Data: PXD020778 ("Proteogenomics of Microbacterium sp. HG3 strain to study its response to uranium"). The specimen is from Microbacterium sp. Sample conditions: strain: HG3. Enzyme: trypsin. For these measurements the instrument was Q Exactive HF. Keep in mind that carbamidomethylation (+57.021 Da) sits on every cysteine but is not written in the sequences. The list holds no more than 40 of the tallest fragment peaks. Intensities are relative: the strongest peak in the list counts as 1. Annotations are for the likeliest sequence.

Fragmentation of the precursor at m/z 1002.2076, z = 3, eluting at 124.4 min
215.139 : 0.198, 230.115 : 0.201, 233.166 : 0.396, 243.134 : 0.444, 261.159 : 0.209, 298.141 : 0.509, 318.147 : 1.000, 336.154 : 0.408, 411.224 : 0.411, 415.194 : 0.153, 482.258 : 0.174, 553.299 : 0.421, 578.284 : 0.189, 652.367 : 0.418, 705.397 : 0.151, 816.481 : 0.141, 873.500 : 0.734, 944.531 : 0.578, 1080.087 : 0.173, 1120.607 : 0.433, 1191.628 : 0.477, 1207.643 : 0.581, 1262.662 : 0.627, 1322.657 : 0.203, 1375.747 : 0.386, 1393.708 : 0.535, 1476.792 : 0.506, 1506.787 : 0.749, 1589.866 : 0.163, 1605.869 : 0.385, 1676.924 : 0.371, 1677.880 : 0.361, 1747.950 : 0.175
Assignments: 705.397 [y6+], 1120.607 [y10+], 1207.643 [y11+ +S], 1322.657 [y12+ +D], 1393.708 [y13+ +A], 1506.787 [y14+ +L], 1605.869 [y15+ +V], 1676.924 [y16+ +A], 1747.950 [y17+ +A], 336.154 [b3+ +STF], 578.284 [b5+ +LE], 318.147 [b3-H2O+], 215.139 [internal LE-CO], 233.166 [internal FL-CO], 243.134 [internal LE], 261.159 [internal FL], 298.141 [internal PAE], 411.224 [internal PAEL], 482.258 [internal PAELA], 553.299 [internal PAELAA]
Best match: STFLELGVPAELAAVLADSGKTEAFAIQR - fairly confident
Elemental formula: C135H218N34O43; Theoretical neutral mass: 3003.5917 Da; Precursor error: +3.1 ppm; Share of listed intensity explained: 62%
Likely co-fragmented peptide: TQGGAITLAALEVAEFVDAK (2+, m/z 1002.54): 230.115 [b2+], 415.194 [b5+], 1191.628 [y11+], 1262.662 [y12+], 1375.747 [y13+], 1476.792 [y14+]